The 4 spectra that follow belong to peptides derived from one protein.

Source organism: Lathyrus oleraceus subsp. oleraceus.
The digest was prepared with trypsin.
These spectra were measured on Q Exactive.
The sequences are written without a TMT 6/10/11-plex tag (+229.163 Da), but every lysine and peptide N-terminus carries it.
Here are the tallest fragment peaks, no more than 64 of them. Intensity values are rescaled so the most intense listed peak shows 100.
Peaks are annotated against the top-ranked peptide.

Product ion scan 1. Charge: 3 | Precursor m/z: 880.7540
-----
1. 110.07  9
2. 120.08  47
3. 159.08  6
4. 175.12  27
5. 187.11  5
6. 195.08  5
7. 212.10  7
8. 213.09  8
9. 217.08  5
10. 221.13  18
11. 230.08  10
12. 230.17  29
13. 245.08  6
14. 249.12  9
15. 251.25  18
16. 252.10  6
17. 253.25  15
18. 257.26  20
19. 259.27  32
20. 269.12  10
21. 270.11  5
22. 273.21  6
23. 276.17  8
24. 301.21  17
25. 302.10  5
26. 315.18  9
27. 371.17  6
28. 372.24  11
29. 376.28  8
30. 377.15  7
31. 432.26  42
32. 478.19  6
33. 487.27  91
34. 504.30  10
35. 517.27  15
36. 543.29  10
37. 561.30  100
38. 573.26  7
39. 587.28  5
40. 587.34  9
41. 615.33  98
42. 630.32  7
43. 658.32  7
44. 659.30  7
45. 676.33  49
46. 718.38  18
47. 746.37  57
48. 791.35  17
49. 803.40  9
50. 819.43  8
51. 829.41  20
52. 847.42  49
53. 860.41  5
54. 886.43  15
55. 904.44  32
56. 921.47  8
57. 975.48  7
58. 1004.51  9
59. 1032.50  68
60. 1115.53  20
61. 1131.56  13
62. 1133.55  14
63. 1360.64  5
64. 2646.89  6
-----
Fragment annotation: y1 = 175.12; y2 = 276.17; y4 = 432.26; y5 = 561.30; y6 = 676.33; y7 = 791.35; y9 = 975.48; y11 = 1131.56; y13 = 1360.64; b1 = 301.21; b2 = 372.24; b3 = 487.27; b4 = 615.33; b5 = 746.37; b6 = 847.42; b7 = 904.44; b8 = 1032.50; b9 = 1133.55; y5-18 = 543.29; y6-18 = 658.32; y6-17 = 659.30; b6-18 = 829.41; b7-18 = 886.43; b9-18 = 1115.53; a1 = 273.21; a4 = 587.34; a5 = 718.38; a6 = 819.43; a8 = 1004.51; int TG = 159.08; int DE-28 = 217.08; int TF-28 = 221.13; int ND = 230.08; int DE = 245.08; int TF = 249.12; int DEG = 302.10; int FND = 377.15; int TFND = 478.19; immonium F = 120.08; intact tag = 230.17
Assignment: AADQMTGQTFNDVGALDDEGVTR [99%]

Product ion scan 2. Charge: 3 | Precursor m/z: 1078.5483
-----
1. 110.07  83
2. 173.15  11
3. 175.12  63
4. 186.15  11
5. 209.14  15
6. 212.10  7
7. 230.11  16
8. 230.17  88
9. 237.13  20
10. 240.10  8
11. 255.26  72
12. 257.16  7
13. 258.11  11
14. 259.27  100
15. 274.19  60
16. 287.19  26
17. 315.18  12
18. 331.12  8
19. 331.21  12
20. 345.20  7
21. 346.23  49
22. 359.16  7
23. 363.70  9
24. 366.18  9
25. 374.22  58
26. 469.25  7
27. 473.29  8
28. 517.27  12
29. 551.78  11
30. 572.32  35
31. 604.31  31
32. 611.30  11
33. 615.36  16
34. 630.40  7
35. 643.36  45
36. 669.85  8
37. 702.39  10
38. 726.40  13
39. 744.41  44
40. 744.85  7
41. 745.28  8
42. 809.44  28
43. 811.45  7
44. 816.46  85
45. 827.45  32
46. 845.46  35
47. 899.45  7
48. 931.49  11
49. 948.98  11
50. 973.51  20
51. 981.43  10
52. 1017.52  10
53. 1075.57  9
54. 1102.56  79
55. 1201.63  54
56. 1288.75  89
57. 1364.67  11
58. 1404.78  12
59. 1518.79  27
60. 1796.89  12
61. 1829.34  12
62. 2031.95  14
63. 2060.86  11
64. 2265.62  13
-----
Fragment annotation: y1 = 175.12; y2 = 274.19; y5 = 517.27; y6 = 604.31; y8 = 816.46; y9 = 931.49; y10 = 1288.75; y11(2+) = 702.39; y12 = 1518.79; y14 = 1796.89; b1 = 287.19; b2 = 374.22; b4 = 572.32; b5 = 643.36; b6 = 744.41; b7 = 845.46; b8 = 973.51; b9 = 1102.56; b10 = 1201.63; b11(2+) = 669.85; y2-17 = 257.16; b6-18 = 726.40; b7-18 = 827.45; a2 = 346.23; a5 = 615.36; int VH-28 = 209.14; int TQ-18 = 212.10; int TQ = 230.11; int VH = 237.13; int QE-18 = 240.10; int QE = 258.11; int SGGE = 331.12; int TQE = 359.16; int EVH = 366.18; int DK = 473.29; immonium H = 110.07; intact tag = 230.17
Assignment: GSPTATTQEVHVYDDDKDLVSGGEVR [99%]

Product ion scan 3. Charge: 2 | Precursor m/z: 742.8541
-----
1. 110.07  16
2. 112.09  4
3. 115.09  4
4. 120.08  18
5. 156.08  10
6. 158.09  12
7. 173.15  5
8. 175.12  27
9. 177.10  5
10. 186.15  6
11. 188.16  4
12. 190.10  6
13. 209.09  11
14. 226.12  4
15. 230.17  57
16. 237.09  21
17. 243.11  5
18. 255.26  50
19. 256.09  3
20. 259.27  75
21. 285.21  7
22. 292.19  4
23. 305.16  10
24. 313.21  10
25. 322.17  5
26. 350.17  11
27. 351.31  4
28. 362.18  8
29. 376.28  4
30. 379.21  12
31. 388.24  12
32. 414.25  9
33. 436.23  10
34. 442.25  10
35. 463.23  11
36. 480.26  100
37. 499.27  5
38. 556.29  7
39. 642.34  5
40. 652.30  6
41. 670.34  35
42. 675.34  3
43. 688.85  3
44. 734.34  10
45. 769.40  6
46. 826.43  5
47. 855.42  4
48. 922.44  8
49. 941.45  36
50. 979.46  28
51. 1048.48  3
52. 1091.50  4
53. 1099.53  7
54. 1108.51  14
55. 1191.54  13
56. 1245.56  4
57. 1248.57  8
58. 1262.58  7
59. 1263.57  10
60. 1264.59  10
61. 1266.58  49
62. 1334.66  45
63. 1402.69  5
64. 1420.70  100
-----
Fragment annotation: y1 = 175.12; y3 = 379.21; y4 = 480.26; y6 = 652.30; y9 = 922.44; y10 = 979.46; y11 = 1108.51; b5 = 734.34; y1-17 = 158.09; y2-17 = 305.16; y3-17 = 362.18; y4-17 = 463.23; b2-64 = 442.25; b3-64 = 499.27; b4-64 = 556.29; b5-64 = 670.34; b6-64 = 769.40; b7-64 = 826.43; b8-64 = 941.45; b10-64 = 1099.53; immonium R-17 = 112.09; immonium F = 120.08; intact tag = 230.17
Assignment: M[Oxidation]EGGNVGDTGFR [99%]

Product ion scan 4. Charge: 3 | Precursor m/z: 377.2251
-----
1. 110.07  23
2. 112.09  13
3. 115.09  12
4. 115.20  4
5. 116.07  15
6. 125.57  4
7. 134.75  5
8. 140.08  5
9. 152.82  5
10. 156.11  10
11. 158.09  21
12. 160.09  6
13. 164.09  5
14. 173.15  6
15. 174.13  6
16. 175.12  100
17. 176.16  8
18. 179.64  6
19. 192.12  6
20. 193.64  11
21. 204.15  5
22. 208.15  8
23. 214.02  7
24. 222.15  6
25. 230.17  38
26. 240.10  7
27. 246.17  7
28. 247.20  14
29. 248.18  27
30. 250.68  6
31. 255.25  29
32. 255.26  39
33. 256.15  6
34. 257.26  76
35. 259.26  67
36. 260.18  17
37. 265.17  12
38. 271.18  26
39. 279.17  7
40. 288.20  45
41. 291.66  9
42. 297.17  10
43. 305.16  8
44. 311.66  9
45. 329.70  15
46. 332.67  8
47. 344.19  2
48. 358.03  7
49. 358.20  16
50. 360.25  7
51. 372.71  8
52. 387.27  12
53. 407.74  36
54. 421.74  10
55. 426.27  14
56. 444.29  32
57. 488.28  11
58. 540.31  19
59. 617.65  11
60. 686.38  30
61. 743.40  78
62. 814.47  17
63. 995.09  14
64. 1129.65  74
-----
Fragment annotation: y1 = 175.12; y2 = 288.20; y3 = 387.27; y4 = 444.29; y6(2+) = 344.19; y7(2+) = 372.71; b1(2+) = 193.64; b2(2+) = 222.15; b3(2+) = 279.17; b4 = 686.38; b5 = 743.40; b6(2+) = 421.74; y1-17 = 158.09; y2-17 = 271.18; b2-17 = 426.27; b3-17 = 540.31; immonium R-17 = 112.09; intact tag = 230.17
Assignment: RGNEGVIR [99%]

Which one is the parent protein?
Late embryogenesis abundant protein ECP63-like domain-containing protein (KIW84_062107, A0A9D5A5D8, Pisum sativum).

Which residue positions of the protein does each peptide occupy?
GSPTATTQEVHVYDDDKDLVSGGEVR (59-84), MEGGNVGDTGFR (303-314), RGNEGVIR (320-327), AADQMTGQTFNDVGALDDEGVTR (342-364).

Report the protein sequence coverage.
69 of 373 residues (18%).